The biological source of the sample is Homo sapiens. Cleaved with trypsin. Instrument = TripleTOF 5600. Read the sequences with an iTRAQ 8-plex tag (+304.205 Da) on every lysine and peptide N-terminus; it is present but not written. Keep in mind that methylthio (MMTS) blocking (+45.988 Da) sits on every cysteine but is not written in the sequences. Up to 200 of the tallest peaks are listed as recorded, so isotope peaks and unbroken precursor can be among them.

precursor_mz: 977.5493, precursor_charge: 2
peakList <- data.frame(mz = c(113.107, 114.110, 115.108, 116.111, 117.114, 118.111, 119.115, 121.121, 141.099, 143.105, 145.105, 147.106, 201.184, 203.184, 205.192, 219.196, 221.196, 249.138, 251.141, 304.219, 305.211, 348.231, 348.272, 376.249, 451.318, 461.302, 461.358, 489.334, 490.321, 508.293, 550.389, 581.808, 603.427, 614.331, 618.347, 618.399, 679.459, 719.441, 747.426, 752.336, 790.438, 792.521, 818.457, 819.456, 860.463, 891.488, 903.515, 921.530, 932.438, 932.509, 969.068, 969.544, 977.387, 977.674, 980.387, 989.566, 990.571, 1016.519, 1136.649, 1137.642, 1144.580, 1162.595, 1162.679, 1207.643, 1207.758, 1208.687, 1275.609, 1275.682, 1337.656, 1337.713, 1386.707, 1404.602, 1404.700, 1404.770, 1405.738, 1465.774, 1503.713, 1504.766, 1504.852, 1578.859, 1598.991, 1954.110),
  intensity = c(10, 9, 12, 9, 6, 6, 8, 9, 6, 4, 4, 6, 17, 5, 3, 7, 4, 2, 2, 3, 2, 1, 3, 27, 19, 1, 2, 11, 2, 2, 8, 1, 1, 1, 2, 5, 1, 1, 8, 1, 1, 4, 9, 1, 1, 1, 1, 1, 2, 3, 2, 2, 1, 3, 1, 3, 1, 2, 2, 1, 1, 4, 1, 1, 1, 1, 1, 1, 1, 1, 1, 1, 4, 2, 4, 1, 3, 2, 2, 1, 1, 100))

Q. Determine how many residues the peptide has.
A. Number of residues: 12.

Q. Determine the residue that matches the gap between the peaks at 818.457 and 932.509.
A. The observed gap, 114.052, agrees with the residue mass of asparagine (N), 114.043.

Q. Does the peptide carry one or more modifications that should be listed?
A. No modifications to list.

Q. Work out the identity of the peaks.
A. 113.107: tag reporter, 114.110: tag reporter, 115.108: tag reporter, 116.111: tag reporter, 117.114: tag reporter, 118.111: tag reporter, 119.115: tag reporter, 121.121: tag reporter, 305.211: tag ion, 376.249: b(1), 451.318: y(1), 489.334: b(2), 550.389: y(2), 747.426: b(4), 792.521: y(4), 818.457: b(5), 819.456: b(5) isotope, 932.509: b(6), 1016.519: b(7)-NH3, 1136.649: y(7), 1144.580: b(8)-H2O, 1162.595: b(8), 1275.682: b(9), 1386.707: b(10)-H2O, 1404.700: b(10), 1465.774: y(10), 1578.859: y(11), 1954.110: prec

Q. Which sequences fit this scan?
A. ALEEANTELEVK
Confidence in the match: high, 99%

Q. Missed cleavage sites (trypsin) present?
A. Missed cleavages: none.

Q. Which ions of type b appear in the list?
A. b1, b2, b4, b5, b6, b8, b9 and b10.

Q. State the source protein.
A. Keratin, type I cytoskeletal 17 (KRT17, Q04695), residues 104 to 115.